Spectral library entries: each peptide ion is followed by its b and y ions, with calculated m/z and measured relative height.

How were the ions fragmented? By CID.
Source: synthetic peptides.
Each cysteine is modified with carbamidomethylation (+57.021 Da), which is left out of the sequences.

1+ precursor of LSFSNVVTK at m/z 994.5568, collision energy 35
* 347.229 -> 24 [y3+]
* 348.192 -> 3 [b3+]
* 435.224 -> 5 [b4+]
* 446.297 -> 30 [y4+]
* 549.267 -> 17 [b5+]
* 560.340 -> 29 [y5+]
* 647.372 -> 39 [y6+]
* 648.335 -> 100 [b6+]
* 747.404 -> 76 [b7+]
* 794.441 -> 66 [y7+]
* 848.451 -> 32 [b8+]
* 881.473 -> 18 [y8+]

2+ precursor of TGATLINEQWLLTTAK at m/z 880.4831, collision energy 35
* 319.198 -> 6 [y3+]
* 331.161 -> 2 [b4+]
* 420.245 -> 21 [y4+]
* 444.245 -> 9 [b5+]
* 533.329 -> 20 [y5+]
* 545.301 -> 1 [y9++]
* 557.329 -> 13 [b6+]
* 602.322 -> 1 [y10++]
* 646.413 -> 15 [y6+]
* 658.864 -> 1 [y11++]
* 671.372 -> 3 [b7+]
* 715.406 -> 1 [y12++]
* 765.930 -> 6 [y13++]
* 800.415 -> 4 [b8+]
* 801.448 -> 3 [y14++]
* 832.493 -> 22 [y7+]
* 928.473 -> 4 [b9+]
* 960.551 -> 24 [y8+]
* 1089.594 -> 24 [y9+]
* 1114.553 -> 5 [b10+]
* 1203.637 -> 100 [y10+]
* 1227.637 -> 8 [b11+]
* 1316.721 -> 49 [y11+]
* 1340.721 -> 10 [b12+]
* 1429.805 -> 11 [y12+]
* 1441.769 -> 4 [b13+]
* 1530.853 -> 2 [y13+]
* 1542.816 -> 1 [b14+]
* 1601.890 -> 1 [y14+]
* 1613.853 -> 1 [b15+]
* 1658.911 -> 1 [y15+]

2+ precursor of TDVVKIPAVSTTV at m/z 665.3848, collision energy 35
* 217.082 -> 3 [b2+]
* 219.134 -> 9 [y2+]
* 316.150 -> 9 [b3+]
* 320.182 -> 4 [y3+]
* 377.229 -> 1 [b7++]
* 407.214 -> 24 [y4+]
* 415.219 -> 13 [b4+]
* 458.279 -> 1 [y9++]
* 462.282 -> 4 [b9++]
* 505.798 -> 3 [b10++]
* 506.282 -> 7 [y5+]
* 543.314 -> 12 [b5+]
* 556.322 -> 11 [b11++]
* 557.348 -> 33 [y11++]
* 577.319 -> 3 [y6+]
* 606.845 -> 66 [b12++]
* 614.861 -> 4 [y12++]
* 656.398 -> 56 [b6+]
* 674.372 -> 39 [y7+]
* 753.451 -> 4 [b7+]
* 787.456 -> 14 [y8+]
* 824.488 -> 9 [b8+]
* 915.551 -> 17 [y9+]
* 923.556 -> 100 [b9+]
* 1010.588 -> 11 [b10+]
* 1014.619 -> 10 [y10+]
* 1111.636 -> 23 [b11+]
* 1113.688 -> 6 [y11+]
* 1212.683 -> 1 [b12+]
* 1228.715 -> 1 [y12+]

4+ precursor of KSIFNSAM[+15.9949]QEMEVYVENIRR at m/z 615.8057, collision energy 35
* 175.119 -> 1 [y1+]
* 186.787 -> 1 [y4+++]
* 216.134 -> 1 [b2+]
* 229.801 -> 1 [y5+++]
* 262.824 -> 1 [y6+++]
* 317.179 -> 1 [y7+++]
* 329.218 -> 3 [b3+]
* 331.220 -> 2 [y2+]
* 339.184 -> 6 [b6++]
* 344.198 -> 2 [y5++]
* 350.201 -> 1 [y8+++]
* 374.703 -> 6 [b7++]
* 393.216 -> 1 [y9+++]
* 393.733 -> 1 [y6++]
* 436.896 -> 4 [y10+++]
* 444.304 -> 1 [y3+]
* 448.221 -> 14 [b8++]
* 475.264 -> 8 [y7++]
* 476.287 -> 7 [b4+]
* 512.250 -> 6 [b9++]
* 522.596 -> 12 [y12+++]
* 558.347 -> 7 [y4+]
* 571.608 -> 26 [y13+++]
* 576.771 -> 20 [b10++]
* 589.320 -> 18 [y9++]
* 590.330 -> 8 [b5+]
* 595.287 -> 27 [y14+++]
* 624.298 -> 2 [y15+++]
* 642.292 -> 6 [b11++]
* 654.840 -> 67 [y10++]
* 662.312 -> 10 [y16+++]
* 677.362 -> 12 [b6+]
* 687.390 -> 5 [y5+]
* 706.813 -> 8 [b12++]
* 711.335 -> 8 [y17+++]
* 719.361 -> 35 [y11++]
* 748.399 -> 23 [b7+]
* 756.347 -> 4 [b13++]
* 783.391 -> 83 [y12++]
* 786.458 -> 3 [y6+]
* 837.879 -> 4 [b14++]
* 856.908 -> 100 [y13++]
* 887.413 -> 2 [b15++]
* 892.427 -> 3 [y14++]
* 895.434 -> 6 [b8+]
* 935.943 -> 1 [y15++]
* 949.521 -> 1 [y7+]
* 951.934 -> 1 [b16++]
* 992.964 -> 1 [y16++]
* 1023.493 -> 1 [b9+]
* 1065.498 -> 1 [b18++]
* 1066.499 -> 1 [y17++]
* 1143.548 -> 1 [b19++]
* 1152.535 -> 1 [b10+]
* 1166.557 -> 1 [y19++]
* 1177.632 -> 1 [y9+]
* 1283.576 -> 1 [b11+]

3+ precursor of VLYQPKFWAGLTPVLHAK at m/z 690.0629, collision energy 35
* 213.160 -> 4 [b2+]
* 218.150 -> 1 [y2+]
* 284.184 -> 1 [y5++]
* 332.711 -> 15 [y6++]
* 355.209 -> 2 [y3+]
* 365.218 -> 1 [b6++]
* 376.223 -> 5 [b3+]
* 383.235 -> 11 [y7++]
* 439.777 -> 2 [y8++]
* 468.287 -> 9 [y9++]
* 468.293 -> 9 [y4+]
* 504.282 -> 19 [b4+]
* 531.792 -> 4 [b8++]
* 567.311 -> 11 [b9++]
* 567.361 -> 11 [y5+]
* 595.821 -> 12 [b10++]
* 596.846 -> 7 [y11++]
* 601.334 -> 4 [b5+]
* 652.364 -> 25 [b11++]
* 664.414 -> 100 [y6+]
* 670.380 -> 6 [y12++]
* 702.887 -> 17 [b12++]
* 729.429 -> 2 [b6+]
* 751.414 -> 2 [b13++]
* 765.462 -> 37 [y7+]
* 782.954 -> 28 [y14++]
* 846.983 -> 6 [y15++]
* 857.490 -> 4 [b15++]
* 876.498 -> 5 [b7+]
* 878.546 -> 7 [y8+]
* 926.019 -> 5 [b16++]
* 935.567 -> 18 [y9+]
* 961.538 -> 6 [b17++]
* 985.057 -> 2 [y17++]
* 1006.604 -> 3 [y10+]
* 1062.577 -> 4 [b8+]
* 1133.614 -> 7 [b9+]
* 1190.636 -> 10 [b10+]
* 1192.684 -> 4 [y11+]
* 1303.720 -> 3 [b11+]
* 1339.752 -> 1 [y12+]
* 1404.767 -> 4 [b12+]
* 1564.900 -> 1 [y14+]

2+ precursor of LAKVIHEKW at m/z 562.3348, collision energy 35
* 185.128 -> 2 [b2+]
* 205.097 -> 7 [y1+]
* 263.192 -> 1 [b5++]
* 300.150 -> 1 [y4++]
* 313.223 -> 4 [b3+]
* 331.721 -> 1 [b6++]
* 333.192 -> 12 [y2+]
* 356.692 -> 1 [y5++]
* 396.242 -> 6 [b7++]
* 406.227 -> 1 [y6++]
* 412.292 -> 23 [b4+]
* 460.290 -> 100 [b8++]
* 462.235 -> 17 [y3+]
* 470.274 -> 51 [y7++]
* 505.793 -> 21 [y8++]
* 525.376 -> 19 [b5+]
* 599.294 -> 24 [y4+]
* 662.435 -> 20 [b6+]
* 712.378 -> 26 [y5+]
* 791.477 -> 23 [b7+]
* 811.446 -> 23 [y6+]
* 919.572 -> 14 [b8+]
* 939.541 -> 7 [y7+]
* 1010.578 -> 1 [y8+]

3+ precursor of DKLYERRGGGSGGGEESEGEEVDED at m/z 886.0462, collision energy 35
* 263.087 -> 1 [y2+]
* 325.163 -> 1 [b5++]
* 357.213 -> 1 [b3+]
* 378.114 -> 4 [y3+]
* 403.214 -> 1 [b6++]
* 477.183 -> 2 [y4+]
* 481.264 -> 1 [b7++]
* 509.775 -> 1 [b8++]
* 520.277 -> 1 [b4+]
* 538.286 -> 1 [b9++]
* 566.797 -> 1 [b10++]
* 606.225 -> 3 [y5+]
* 610.313 -> 2 [b11++]
* 638.823 -> 2 [b12++]
* 649.319 -> 2 [b5+]
* 667.334 -> 2 [b13++]
* 695.845 -> 3 [b14++]
* 735.268 -> 2 [y6+]
* 760.366 -> 25 [b15++]
* 805.420 -> 1 [b6+]
* 824.887 -> 28 [b16++]
* 868.403 -> 17 [b17++]
* 921.332 -> 2 [y8+]
* 926.359 -> 1 [y19++]
* 932.925 -> 45 [b18++]
* 961.435 -> 9 [b19++]
* 961.521 -> 9 [b7+]
* 1004.410 -> 6 [y20++]
* 1008.364 -> 6 [y9+]
* 1018.543 -> 1 [b8+]
* 1025.957 -> 35 [b20++]
* 1068.931 -> 2 [y21++]
* 1075.564 -> 1 [b9+]
* 1090.478 -> 66 [b21++]
* 1137.407 -> 1 [y10+]
* 1140.012 -> 100 [b22++]
* 1150.463 -> 5 [y22++]
* 1197.526 -> 68 [b23++]
* 1207.005 -> 12 [y23++]
* 1219.618 -> 1 [b11+]
* 1262.047 -> 7 [b24++]
* 1266.449 -> 1 [y11+]
* 1271.052 -> 1 [y24++]
* 1276.639 -> 1 [b12+]
* 1323.471 -> 1 [y12+]
* 1380.492 -> 1 [y13+]
* 1437.514 -> 1 [y14+]
* 1519.725 -> 1 [b15+]
* 1524.546 -> 1 [y15+]
* 1581.567 -> 1 [y16+]
* 1695.610 -> 1 [y18+]

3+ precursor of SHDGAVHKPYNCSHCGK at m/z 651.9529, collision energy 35
* 204.134 -> 1 [y2+]
* 225.098 -> 35 [b2+]
* 251.116 -> 1 [y4++]
* 340.125 -> 16 [b3+]
* 352.659 -> 1 [b7++]
* 364.165 -> 7 [y3+]
* 397.147 -> 1 [b4+]
* 416.707 -> 20 [b8++]
* 431.668 -> 1 [y7++]
* 465.233 -> 1 [b9++]
* 468.184 -> 7 [b5+]
* 501.224 -> 3 [y4+]
* 513.200 -> 1 [y8++]
* 546.765 -> 1 [b10++]
* 561.726 -> 31 [y9++]
* 567.252 -> 14 [b6+]
* 588.256 -> 7 [y5+]
* 603.786 -> 4 [b11++]
* 625.774 -> 27 [y10++]
* 683.802 -> 3 [b12++]
* 694.303 -> 18 [y11++]
* 704.311 -> 11 [b7+]
* 727.318 -> 1 [b13++]
* 743.838 -> 9 [y12++]
* 748.286 -> 8 [y6+]
* 779.356 -> 5 [y13++]
* 795.847 -> 8 [b14++]
* 807.867 -> 58 [y14++]
* 832.406 -> 14 [b8+]
* 862.329 -> 6 [y7+]
* 865.380 -> 100 [y15++]
* 875.862 -> 2 [b15++]
* 904.373 -> 4 [b16++]
* 929.459 -> 1 [b9+]
* 1025.393 -> 1 [y8+]
* 1122.446 -> 41 [y9+]
* 1250.541 -> 2 [y10+]

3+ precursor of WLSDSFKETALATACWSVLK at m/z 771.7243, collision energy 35
* 260.197 -> 13 [y2+]
* 300.171 -> 16 [b2+]
* 359.265 -> 27 [y3+]
* 387.203 -> 10 [b3+]
* 432.226 -> 6 [y7++]
* 432.716 -> 6 [b7++]
* 446.297 -> 37 [y4+]
* 497.237 -> 9 [b8++]
* 502.230 -> 11 [b4+]
* 518.268 -> 20 [y9++]
* 547.761 -> 11 [b9++]
* 583.280 -> 50 [b10++]
* 589.262 -> 27 [b5+]
* 610.329 -> 10 [y11++]
* 632.377 -> 24 [y5+]
* 639.822 -> 57 [b11++]
* 660.853 -> 28 [y12++]
* 675.340 -> 45 [b12++]
* 725.864 -> 42 [b13++]
* 736.330 -> 77 [b6+]
* 761.383 -> 42 [b14++]
* 789.421 -> 5 [y14++]
* 792.407 -> 93 [y6+]
* 841.398 -> 31 [b15++]
* 863.444 -> 69 [y7+]
* 864.425 -> 42 [b7+]
* 906.472 -> 21 [y16++]
* 934.438 -> 29 [b16++]
* 964.492 -> 96 [y8+]
* 977.954 -> 84 [b17++]
* 993.468 -> 14 [b8+]
* 1007.501 -> 76 [y18++]
* 1027.488 -> 40 [b18++]
* 1035.529 -> 73 [y9+]
* 1064.043 -> 15 [y19++]
* 1084.030 -> 100 [b19++]
* 1094.515 -> 13 [b9+]
* 1148.613 -> 17 [y10+]
* 1165.552 -> 27 [b10+]
* 1219.650 -> 4 [y11+]
* 1278.636 -> 11 [b11+]
* 1349.674 -> 9 [b12+]
* 1449.741 -> 1 [y13+]
* 1450.721 -> 2 [b13+]
* 1521.758 -> 4 [b14+]
* 1926.963 -> 1 [y17+]

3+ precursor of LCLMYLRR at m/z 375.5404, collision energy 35
* 166.114 -> 1 [y2++]
* 175.119 -> 1 [y1+]
* 222.656 -> 1 [y3++]
* 274.122 -> 11 [b2+]
* 304.187 -> 1 [y4++]
* 331.220 -> 1 [y2+]
* 369.708 -> 6 [y5++]
* 387.206 -> 1 [b3+]
* 426.250 -> 100 [y6++]
* 444.304 -> 1 [y3+]
* 475.751 -> 1 [b7++]
* 506.265 -> 43 [y7++]
* 518.247 -> 1 [b4+]
* 607.367 -> 1 [y4+]
* 681.310 -> 1 [b5+]
* 738.408 -> 1 [y5+]
* 794.394 -> 1 [b6+]

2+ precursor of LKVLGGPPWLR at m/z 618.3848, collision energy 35
* 175.119 -> 1 [y1+]
* 242.186 -> 23 [b2+]
* 256.184 -> 7 [b5++]
* 288.203 -> 2 [y2+]
* 333.221 -> 1 [b7++]
* 341.255 -> 27 [b3+]
* 363.208 -> 1 [y6++]
* 381.747 -> 1 [b8++]
* 391.719 -> 1 [y7++]
* 448.261 -> 1 [y8++]
* 454.339 -> 24 [b4+]
* 474.282 -> 3 [y3+]
* 497.795 -> 1 [y9++]
* 511.360 -> 16 [b5+]
* 561.843 -> 17 [y10++]
* 568.382 -> 18 [b6+]
* 571.335 -> 3 [y4+]
* 665.434 -> 2 [b7+]
* 668.388 -> 29 [y5+]
* 725.409 -> 33 [y6+]
* 762.487 -> 1 [b8+]
* 782.431 -> 100 [y7+]
* 895.515 -> 78 [y8+]
* 948.567 -> 2 [b9+]
* 994.583 -> 86 [y9+]
* 1061.651 -> 8 [b10+]
* 1122.678 -> 1 [y10+]

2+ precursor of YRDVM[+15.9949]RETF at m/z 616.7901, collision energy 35
* 267.134 -> 9 [y2+]
* 320.172 -> 41 [b2+]
* 341.155 -> 1 [b5++]
* 350.160 -> 2 [y5++]
* 396.177 -> 10 [y3+]
* 419.205 -> 21 [b6++]
* 435.199 -> 100 [b3+]
* 457.208 -> 1 [y7++]
* 483.727 -> 59 [b7++]
* 534.251 -> 81 [b8++]
* 534.267 -> 81 [b4+]
* 535.258 -> 16 [y8++]
* 552.278 -> 19 [y4+]
* 681.302 -> 11 [b5+]
* 699.313 -> 7 [y5+]
* 798.381 -> 64 [y6+]
* 837.404 -> 1 [b6+]
* 913.408 -> 32 [y7+]
* 1069.510 -> 1 [y8+]

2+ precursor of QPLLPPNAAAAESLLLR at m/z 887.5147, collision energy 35
* 288.203 -> 1 [y2+]
* 339.203 -> 1 [b3+]
* 401.287 -> 1 [y3+]
* 452.287 -> 5 [b4+]
* 472.282 -> 1 [y9++]
* 514.371 -> 1 [y4+]
* 549.340 -> 1 [b5+]
* 601.403 -> 2 [y5+]
* 613.349 -> 1 [y12++]
* 646.392 -> 1 [b6+]
* 661.875 -> 100 [y13++]
* 718.417 -> 5 [y14++]
* 730.446 -> 2 [y6+]
* 760.435 -> 1 [b7+]
* 801.483 -> 3 [y7+]
* 823.485 -> 2 [y16++]
* 831.472 -> 10 [b8+]
* 872.520 -> 3 [y8+]
* 902.509 -> 1 [b9+]
* 943.557 -> 2 [y9+]
* 973.547 -> 1 [b10+]
* 1014.594 -> 2 [y10+]
* 1044.584 -> 1 [b11+]
* 1128.637 -> 1 [y11+]
* 1173.626 -> 1 [b12+]
* 1225.690 -> 4 [y12+]
* 1260.658 -> 1 [b13+]
* 1322.743 -> 52 [y13+]
* 1373.742 -> 1 [b14+]
* 1435.827 -> 2 [y14+]
* 1486.826 -> 1 [b15+]
* 1548.911 -> 1 [y15+]
* 1599.911 -> 1 [b16+]
* 1645.964 -> 1 [y16+]